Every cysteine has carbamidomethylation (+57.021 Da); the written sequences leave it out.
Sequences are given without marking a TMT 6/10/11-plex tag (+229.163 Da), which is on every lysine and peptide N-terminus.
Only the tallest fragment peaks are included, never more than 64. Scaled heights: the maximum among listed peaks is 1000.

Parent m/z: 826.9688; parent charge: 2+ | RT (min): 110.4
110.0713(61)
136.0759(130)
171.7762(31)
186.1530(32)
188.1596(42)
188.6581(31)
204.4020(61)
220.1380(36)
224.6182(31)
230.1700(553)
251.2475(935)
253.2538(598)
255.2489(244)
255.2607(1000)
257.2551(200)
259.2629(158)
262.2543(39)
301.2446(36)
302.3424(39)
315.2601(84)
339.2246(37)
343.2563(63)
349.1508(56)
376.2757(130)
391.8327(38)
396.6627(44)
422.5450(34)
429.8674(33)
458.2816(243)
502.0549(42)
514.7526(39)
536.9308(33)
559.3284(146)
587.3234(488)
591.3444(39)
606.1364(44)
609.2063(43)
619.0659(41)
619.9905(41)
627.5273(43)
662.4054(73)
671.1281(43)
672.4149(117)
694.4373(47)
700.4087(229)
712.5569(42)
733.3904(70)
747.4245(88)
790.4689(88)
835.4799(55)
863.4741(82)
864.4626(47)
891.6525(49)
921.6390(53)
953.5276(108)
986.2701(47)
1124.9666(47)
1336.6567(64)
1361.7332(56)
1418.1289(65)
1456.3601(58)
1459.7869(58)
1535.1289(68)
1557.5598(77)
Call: LDEIYQGQTK (0.99)
Theoretical neutral mass: 1651.9187 Da
Precursor error: +2.6 ppm
Protein: Large ribosomal subunit protein uL18 (MGAL_10B016514, A0A8B6GGN9)
Protein positions: 115-124
Measured neutral mass: 1651.923 Da
Assignments: 376.2757 = y1 | 662.4054 = y4 | 790.4689 = y5 | 953.5276 = y6 | 343.2563 = b1 | 458.2816 = b2 | 587.3234 = b3 | 700.4087 = b4 | 863.4741 = b5 | 315.2601 = a1 | 559.3284 = a3 | 672.4149 = a4 | 835.4799 = a5 | 349.1508 = int. YQG | 136.0759 = imm. Y | 230.1700 = cleaved tag

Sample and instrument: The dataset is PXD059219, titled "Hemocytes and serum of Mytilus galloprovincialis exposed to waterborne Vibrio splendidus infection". Organism: Mytilus galloprovincialis. Conditions of this sample: run type: fraction series; material: hemocytes; tmt mix: 5 control and 5 Vibrio splendidus infected pools; fraction: high pH fraction 5. Proteolytic enzyme: trypsin. Which instrument? LTQ Orbitrap Elite.